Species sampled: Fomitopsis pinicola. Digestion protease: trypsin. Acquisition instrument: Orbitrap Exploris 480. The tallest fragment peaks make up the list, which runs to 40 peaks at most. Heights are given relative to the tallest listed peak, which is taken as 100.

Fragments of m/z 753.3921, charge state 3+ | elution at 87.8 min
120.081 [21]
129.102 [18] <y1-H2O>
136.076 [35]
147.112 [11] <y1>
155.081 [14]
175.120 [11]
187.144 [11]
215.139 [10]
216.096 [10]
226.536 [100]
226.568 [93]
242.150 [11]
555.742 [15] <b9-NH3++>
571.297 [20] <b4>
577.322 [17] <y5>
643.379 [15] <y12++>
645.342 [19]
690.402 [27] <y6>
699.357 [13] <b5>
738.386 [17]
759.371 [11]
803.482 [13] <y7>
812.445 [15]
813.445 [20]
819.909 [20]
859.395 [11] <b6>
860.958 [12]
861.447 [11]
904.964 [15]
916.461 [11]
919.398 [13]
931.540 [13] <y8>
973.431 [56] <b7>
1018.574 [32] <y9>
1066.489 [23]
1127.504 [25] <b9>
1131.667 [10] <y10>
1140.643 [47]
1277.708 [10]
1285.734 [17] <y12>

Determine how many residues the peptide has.
It has 19 residues.

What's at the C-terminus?
The residue is lysine (K).

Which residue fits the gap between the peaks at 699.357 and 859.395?
Observed 160.038, residue mass 160.031, matched to cysteine (C) with carbamidomethylation.

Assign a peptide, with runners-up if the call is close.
{"RWLDQC(cam)NPGLSQLISETLK": 0.99}

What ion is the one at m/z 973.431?
The ion b7 accounts for m/z 973.431: the first 7 residues (RWLDQCN), charge 1+.

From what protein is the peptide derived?
Alpha-1,4 glucan phosphorylase (FOMPIDRAFT_1124792, S8FLU7, Fomitopsis schrenkii), residues 522 to 540.

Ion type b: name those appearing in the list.
b4, b5, b6, b7 and b9.